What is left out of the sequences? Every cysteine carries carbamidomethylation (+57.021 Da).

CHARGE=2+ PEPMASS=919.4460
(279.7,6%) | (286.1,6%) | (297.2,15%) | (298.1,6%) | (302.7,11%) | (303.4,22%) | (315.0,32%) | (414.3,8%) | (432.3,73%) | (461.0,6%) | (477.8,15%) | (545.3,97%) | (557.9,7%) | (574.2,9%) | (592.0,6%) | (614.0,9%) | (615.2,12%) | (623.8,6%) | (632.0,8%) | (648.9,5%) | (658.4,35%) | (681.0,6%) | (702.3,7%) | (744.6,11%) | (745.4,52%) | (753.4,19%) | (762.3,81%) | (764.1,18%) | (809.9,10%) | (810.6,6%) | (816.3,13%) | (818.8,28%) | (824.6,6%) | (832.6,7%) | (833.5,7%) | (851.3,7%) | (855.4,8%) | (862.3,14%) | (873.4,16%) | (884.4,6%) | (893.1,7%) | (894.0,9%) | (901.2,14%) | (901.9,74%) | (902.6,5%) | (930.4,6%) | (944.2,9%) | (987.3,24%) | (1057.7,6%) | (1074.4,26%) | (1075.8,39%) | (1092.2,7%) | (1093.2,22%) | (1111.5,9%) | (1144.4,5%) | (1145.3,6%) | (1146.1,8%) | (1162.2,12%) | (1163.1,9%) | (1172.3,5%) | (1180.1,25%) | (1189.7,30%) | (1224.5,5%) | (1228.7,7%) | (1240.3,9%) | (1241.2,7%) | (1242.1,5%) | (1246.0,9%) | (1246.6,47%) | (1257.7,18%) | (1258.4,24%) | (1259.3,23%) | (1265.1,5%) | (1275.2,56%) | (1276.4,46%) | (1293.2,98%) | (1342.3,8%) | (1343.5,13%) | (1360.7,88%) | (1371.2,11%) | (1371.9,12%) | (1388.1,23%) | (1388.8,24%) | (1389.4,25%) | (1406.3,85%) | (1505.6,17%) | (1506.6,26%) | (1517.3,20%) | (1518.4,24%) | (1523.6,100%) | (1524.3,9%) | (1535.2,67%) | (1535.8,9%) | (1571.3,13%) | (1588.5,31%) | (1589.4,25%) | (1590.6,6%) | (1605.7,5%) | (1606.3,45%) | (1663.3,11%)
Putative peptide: NSIYNGDSNQSIIEAGR, firm, 99%
PTMs: none; Chemical formula: C75H120N24O30; Calculated mass: 1836.8602 Da; Error: +9.4 ppm; Bonds covered: 14 of 16; Residues whose order the peaks leave open: A15-R17
Assigned peaks:
y_3-NH3: 286.1
b_3-H2O: 297.2
y_3: 303.4
b_3: 315.0
y_4-H2O: 414.3
y_4: 432.3
b_4-NH3: 461.0
y_5: 545.3
b_5-H2O: 574.2
y_12^2: 623.8
b_6-NH3: 632.0
y_6: 658.4
y_13^2: 681.0
y_7: 745.4
y_14^2: 762.3
b_7: 764.1
y_15^2: 818.8
b_8-H2O: 833.5
b_8: 851.3
y_8-H2O: 855.4
y_16^2: 862.3
y_8: 873.4
y_9: 987.3
y_10: 1074.4
b_10: 1093.2
y_11: 1189.7
y_12-H2O: 1228.7
y_12: 1246.6
y_13: 1360.7
y_14-H2O: 1505.6
y_14-NH3: 1506.6
y_14: 1523.6
b_14: 1535.8

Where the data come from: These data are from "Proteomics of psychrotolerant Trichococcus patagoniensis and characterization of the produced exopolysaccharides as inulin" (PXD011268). The sample under study is from Trichococcus patagoniensis. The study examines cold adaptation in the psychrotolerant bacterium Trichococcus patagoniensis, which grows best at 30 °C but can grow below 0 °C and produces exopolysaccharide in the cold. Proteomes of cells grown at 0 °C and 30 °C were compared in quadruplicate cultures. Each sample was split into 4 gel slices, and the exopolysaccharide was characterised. Sample details: strain: DSM 18806T; material: cells; treatment: growth at 30 °C; extract: French press lysate, in-gel tryptic digest; fraction: gel slice c. Proteins were cut into peptides with trypsin. Peptides were fragmented with CID and the spectra were recorded on LTQ Orbitrap. The fragment scans are low resolution (about ±0.5 m/z).